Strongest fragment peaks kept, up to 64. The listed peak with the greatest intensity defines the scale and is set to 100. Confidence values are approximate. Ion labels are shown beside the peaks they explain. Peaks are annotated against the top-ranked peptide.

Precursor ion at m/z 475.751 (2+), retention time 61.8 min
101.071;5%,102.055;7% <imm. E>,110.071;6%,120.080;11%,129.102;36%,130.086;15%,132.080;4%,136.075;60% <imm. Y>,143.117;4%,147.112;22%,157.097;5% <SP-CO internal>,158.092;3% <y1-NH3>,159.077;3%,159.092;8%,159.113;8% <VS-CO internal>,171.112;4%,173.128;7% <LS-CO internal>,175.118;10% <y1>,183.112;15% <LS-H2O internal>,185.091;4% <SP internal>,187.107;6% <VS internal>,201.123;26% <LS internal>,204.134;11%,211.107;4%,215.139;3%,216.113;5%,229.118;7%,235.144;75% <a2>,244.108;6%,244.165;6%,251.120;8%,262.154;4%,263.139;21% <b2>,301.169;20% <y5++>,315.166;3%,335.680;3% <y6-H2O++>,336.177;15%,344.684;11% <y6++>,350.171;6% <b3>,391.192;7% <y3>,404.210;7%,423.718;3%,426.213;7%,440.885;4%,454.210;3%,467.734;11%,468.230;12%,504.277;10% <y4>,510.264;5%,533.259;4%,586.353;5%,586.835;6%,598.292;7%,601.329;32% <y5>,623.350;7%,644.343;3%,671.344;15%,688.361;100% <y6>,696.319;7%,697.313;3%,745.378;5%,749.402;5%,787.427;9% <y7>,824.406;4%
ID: YVSPLSER [0.99]
Molecular formula: C42H67N11O14 | Intensity explained: 59% | Cleavages seen: 6 of 7 | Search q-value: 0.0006 | Observed mass: 949.487 Da | Residues the ladder does not order: S6-E7

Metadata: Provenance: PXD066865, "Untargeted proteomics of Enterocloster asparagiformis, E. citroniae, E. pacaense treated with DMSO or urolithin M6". The sample: material: cell lysate; treatment: vehicle (DMSO); time: 4 h. Proteins were digested with trypsin. Source instrument: Orbitrap Fusion.